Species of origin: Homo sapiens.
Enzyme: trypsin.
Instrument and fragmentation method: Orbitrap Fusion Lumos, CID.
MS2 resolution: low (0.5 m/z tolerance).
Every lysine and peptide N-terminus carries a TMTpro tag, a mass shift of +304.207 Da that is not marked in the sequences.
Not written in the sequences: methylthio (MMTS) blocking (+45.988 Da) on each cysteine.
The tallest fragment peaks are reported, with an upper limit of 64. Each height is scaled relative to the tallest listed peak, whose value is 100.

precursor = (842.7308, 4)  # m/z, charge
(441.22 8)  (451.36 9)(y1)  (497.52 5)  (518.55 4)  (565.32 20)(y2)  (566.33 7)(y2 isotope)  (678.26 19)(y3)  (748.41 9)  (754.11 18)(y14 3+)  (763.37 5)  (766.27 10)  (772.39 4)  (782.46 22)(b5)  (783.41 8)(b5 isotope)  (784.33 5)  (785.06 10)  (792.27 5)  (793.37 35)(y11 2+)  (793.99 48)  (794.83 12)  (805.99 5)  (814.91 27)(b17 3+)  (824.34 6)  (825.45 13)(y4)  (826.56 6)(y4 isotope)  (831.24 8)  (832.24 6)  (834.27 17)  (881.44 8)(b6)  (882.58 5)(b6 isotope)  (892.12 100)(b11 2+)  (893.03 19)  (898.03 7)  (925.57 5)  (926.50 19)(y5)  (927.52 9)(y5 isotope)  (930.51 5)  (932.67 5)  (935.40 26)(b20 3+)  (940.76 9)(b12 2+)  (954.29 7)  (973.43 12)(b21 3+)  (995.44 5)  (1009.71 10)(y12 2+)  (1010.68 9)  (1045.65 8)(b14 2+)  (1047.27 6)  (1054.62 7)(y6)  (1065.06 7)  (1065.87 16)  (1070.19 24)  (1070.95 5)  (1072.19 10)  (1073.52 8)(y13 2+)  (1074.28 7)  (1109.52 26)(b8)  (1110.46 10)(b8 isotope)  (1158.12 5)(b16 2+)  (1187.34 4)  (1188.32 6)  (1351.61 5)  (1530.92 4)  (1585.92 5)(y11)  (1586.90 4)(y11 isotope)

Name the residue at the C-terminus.
K (lysine).

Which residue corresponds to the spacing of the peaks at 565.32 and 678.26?
It works out to 112.94, which fits leucine or isoleucine (L/I) (residue mass 113.08).

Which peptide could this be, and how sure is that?
SSTSDVLDIQKPPLSHQTFLNK
Est. probability: 99%

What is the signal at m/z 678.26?
Assignment for m/z 678.26: y3, i.e. the last 3 residues (LNK), charge 1+.

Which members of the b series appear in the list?
b5, b6, b8, b11, b12, b14, b16, b17, b20 and b21.

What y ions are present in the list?
y1, y2, y3, y4, y5, y6, y11, y12, y13 and y14.